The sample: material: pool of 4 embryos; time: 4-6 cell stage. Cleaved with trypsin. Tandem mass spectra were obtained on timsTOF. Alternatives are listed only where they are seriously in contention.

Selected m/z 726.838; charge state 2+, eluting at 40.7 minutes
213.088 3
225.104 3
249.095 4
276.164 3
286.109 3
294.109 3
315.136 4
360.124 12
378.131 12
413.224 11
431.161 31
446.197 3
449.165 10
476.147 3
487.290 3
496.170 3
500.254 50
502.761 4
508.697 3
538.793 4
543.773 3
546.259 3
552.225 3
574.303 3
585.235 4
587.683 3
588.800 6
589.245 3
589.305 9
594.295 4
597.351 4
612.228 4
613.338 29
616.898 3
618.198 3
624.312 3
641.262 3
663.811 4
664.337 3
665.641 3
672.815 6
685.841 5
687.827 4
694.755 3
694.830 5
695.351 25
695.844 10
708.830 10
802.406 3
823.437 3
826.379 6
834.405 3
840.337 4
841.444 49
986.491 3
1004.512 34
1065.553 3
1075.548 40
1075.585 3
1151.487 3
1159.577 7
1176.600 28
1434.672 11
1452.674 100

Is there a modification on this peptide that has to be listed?
Yes. Mods: oxidation on M1.

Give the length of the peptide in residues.
A total of 12 residues.

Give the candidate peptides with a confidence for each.
M(ox)ETAYDLISHTR
Est. probability: 99%

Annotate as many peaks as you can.
276.164 is y2 | 413.224 is y3 | 500.254 is y4 | 613.338 is y5 | 841.444 is y7 | 1004.512 is y8 | 502.761 is y8^2 | 1075.548 is y9 | 1176.600 is y10 | 588.800 is y10^2 | 378.131 is b3 | 449.165 is b4 | 612.228 is b5 | 840.337 is b7 | 823.437 is y7-18 | 986.491 is y8-18 | 1159.577 is y10-17 | 213.088 is b2-64 | 360.124 is b3-18 | 431.161 is b4-18 | 1452.674 is p

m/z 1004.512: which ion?
Ion y8 is the peak at m/z 1004.512: the last 8 residues (YDLISHTR), charge 1+.

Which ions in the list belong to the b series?
b3, b4, b5 and b7.